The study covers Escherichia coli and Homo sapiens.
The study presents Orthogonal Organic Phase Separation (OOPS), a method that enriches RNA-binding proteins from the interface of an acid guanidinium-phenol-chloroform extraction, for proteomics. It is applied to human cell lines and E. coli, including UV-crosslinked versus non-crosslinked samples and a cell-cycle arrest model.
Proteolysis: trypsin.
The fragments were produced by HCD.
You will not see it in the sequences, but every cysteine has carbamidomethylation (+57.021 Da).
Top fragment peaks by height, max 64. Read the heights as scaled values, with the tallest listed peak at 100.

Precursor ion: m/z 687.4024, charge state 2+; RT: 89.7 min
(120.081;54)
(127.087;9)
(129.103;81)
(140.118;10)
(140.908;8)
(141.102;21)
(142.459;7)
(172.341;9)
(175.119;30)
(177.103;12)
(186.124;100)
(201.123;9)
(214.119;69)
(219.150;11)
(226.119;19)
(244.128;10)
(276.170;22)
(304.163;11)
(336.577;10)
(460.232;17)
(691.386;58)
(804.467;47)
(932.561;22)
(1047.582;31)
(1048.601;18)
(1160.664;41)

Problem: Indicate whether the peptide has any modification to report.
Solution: None to report.

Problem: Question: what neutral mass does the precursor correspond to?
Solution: 1372.790 Da. Working: subtract the proton mass 1.00728 from the m/z, then multiply by 2.

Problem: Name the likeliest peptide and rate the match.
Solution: NVIDKLAQFVAR (0.99)

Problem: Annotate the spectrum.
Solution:
F immonium: 120.081
y1: 175.119
a2: 186.124
b2: 214.119
int DK: 244.128
y6: 691.386
y7: 804.467
y8: 932.561
y9: 1047.582
y10: 1160.664

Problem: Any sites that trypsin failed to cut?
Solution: 1 missed: after K5.

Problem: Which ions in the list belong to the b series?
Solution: b2.